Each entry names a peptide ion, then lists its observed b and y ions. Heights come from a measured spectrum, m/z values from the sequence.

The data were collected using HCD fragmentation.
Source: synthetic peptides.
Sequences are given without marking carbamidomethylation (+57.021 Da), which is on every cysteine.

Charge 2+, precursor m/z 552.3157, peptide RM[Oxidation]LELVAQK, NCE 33
	147.1128 : 776 = y1
	273.6389 : 53 = b4++
	275.1714 : 279 = y2
	304.1438 : 12 = b2
	330.1809 : 83 = b5++
	346.2085 : 494 = y3
	379.7151 : 117 = b6++
	415.2336 : 72 = b7++
	417.2278 : 18 = b3
	445.2769 : 97 = y4
	474.2652 : 11 = y8++
	546.2704 : 280 = b4
	558.3610 : 72 = y5
	659.3545 : 807 = b5
	687.4036 : 17 = y6
	758.4229 : 921 = b6
	800.4876 : 26 = y7
	829.4600 : 999 = b7
	947.5230 : 21 = y8
	957.5186 : 405 = b8

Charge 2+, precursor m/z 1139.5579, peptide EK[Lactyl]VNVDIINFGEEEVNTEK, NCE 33
	147.1128 : 254 = y1
	276.1554 : 219 = y2
	330.1660 : 999 = b2
	429.2344 : 272 = b3
	491.2460 : 177 = y4
	1034.4636 : 440 = y9
	1181.5321 : 231 = y10
	1295.5750 : 329 = y11
	1408.6591 : 177 = y12

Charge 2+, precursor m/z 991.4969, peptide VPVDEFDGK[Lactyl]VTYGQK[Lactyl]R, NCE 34
	175.1190 : 293 = y1
	197.1284 : 572 = b2
	296.1969 : 90 = b3
	375.2350 : 104 = y2
	411.2238 : 170 = b4
	503.2936 : 41 = y3
	540.2664 : 116 = b5
	560.3151 : 385 = y4
	723.3784 : 305 = y5
	802.3618 : 93 = b7
	824.4261 : 700 = y6
	923.4945 : 575 = y7
	941.9627 : 58 = y15++
	1059.4993 : 40 = b9
	1123.6106 : 117 = y8
	1180.6321 : 999 = y9
	1295.6591 : 579 = y10
	1442.7274 : 436 = y11
	1571.7700 : 218 = y12
	1686.7970 : 407 = y13
	1785.8654 : 179 = y14

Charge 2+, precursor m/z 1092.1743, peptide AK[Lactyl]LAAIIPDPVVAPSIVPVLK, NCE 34
	147.1128 : 40 = y1
	260.1969 : 129 = y2
	272.1605 : 707 = b2
	359.2653 : 18 = y3
	385.2445 : 826 = b3
	456.2816 : 587 = b4
	456.3181 : 785 = y4
	527.3188 : 999 = b5
	555.3865 : 149 = y5
	609.8947 : 17 = y12++
	640.4028 : 623 = b6
	668.4705 : 32 = y6
	753.4869 : 59 = b7
	755.5026 : 23 = y7
	772.4766 : 18 = y15++
	852.5553 : 624 = y8
	923.5924 : 313 = y9
	1022.6608 : 114 = y10
	1218.7820 : 524 = y12
	1333.8090 : 43 = y13
	1430.8617 : 745 = y14
	1543.9458 : 139 = y15
	1657.0299 : 27 = y16
	1728.0670 : 21 = y17

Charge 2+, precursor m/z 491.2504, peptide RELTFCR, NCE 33
	175.1190 : 999 = y1
	286.1510 : 135 = b2
	335.1496 : 67 = y2
	399.2350 : 128 = b3
	482.2180 : 92 = y3
	500.2827 : 476 = b4
	583.2657 : 301 = y4
	647.3511 : 747 = b5
	696.3497 : 782 = y5
	807.3818 : 349 = b6
	825.3923 : 865 = y6

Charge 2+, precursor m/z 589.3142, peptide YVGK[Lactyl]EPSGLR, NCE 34
	175.1190 : 999 = y1
	263.1390 : 27 = b2
	288.2030 : 83 = y2
	432.2565 : 51 = y4
	520.2766 : 15 = b4
	529.3093 : 114 = y5
	658.3519 : 68 = y6
	858.4680 : 14 = y7
	915.4894 : 275 = y8
	1014.5579 : 16 = y9

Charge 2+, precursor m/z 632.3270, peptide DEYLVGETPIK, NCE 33
	147.1128 : 736 = y1
	245.0768 : 999 = b2
	260.1969 : 64 = y2
	357.2496 : 522 = y3
	408.1401 : 593 = b3
	458.2973 : 200 = y4
	521.2242 : 59 = b4
	587.3399 : 25 = y5
	644.3614 : 501 = y6
	743.4298 : 491 = y7
	856.5139 : 149 = y8
	1019.5771 : 42 = y9

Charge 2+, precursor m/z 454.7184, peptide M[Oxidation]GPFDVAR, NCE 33
	175.1190 : 463 = y1
	205.0641 : 159 = b2
	246.1561 : 115 = y2
	302.1169 : 26 = b3
	304.1635 : 59 = y5++
	345.2245 : 460 = y3
	352.6899 : 317 = y6++
	381.2007 : 11 = y7++
	460.2514 : 999 = y4
	607.3198 : 549 = y5
	704.3726 : 598 = y6
	761.3940 : 460 = y7

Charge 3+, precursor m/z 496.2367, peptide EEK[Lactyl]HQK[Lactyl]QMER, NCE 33
	175.1190 : 635 = y1
	259.0925 : 32 = b2
	304.1616 : 349 = y2
	382.1920 : 51 = y5++
	435.2020 : 999 = y3
	446.2213 : 35 = y6++
	514.7507 : 524 = y7++
	563.2606 : 719 = y4
	614.8088 : 251 = y8++
	679.3301 : 45 = y9++
	763.3767 : 266 = y5
	891.4353 : 309 = y6
	1028.4941 : 47 = y7

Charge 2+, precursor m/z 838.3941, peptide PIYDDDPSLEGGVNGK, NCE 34
	147.1128 : 118 = y1
	204.1343 : 183 = y2
	211.1441 : 755 = b2
	318.1772 : 204 = y3
	374.2074 : 95 = b3
	474.2671 : 111 = y5
	489.2344 : 121 = b4
	531.2885 : 506 = y6
	604.2613 : 145 = b5
	660.3311 : 308 = y7
	719.2883 : 193 = b6
	773.4152 : 67 = y8
	860.4472 : 75 = y9
	957.5000 : 999 = y10
	1072.5270 : 194 = y11
	1187.5538 : 82 = y12
	1302.5808 : 154 = y13
	1465.6442 : 315 = y14
	1578.7281 : 83 = y15

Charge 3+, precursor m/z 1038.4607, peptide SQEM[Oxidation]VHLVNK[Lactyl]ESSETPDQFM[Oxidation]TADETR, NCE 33
	175.1190 : 878 = y1
	216.0979 : 190 = b2
	405.2092 : 409 = y3
	692.3210 : 585 = y6
	692.3323 : 585 = b11++
	940.4557 : 410 = b8
	986.4247 : 273 = y8
	1054.4987 : 239 = b9
	1254.6147 : 224 = b10
	1326.5631 : 999 = y11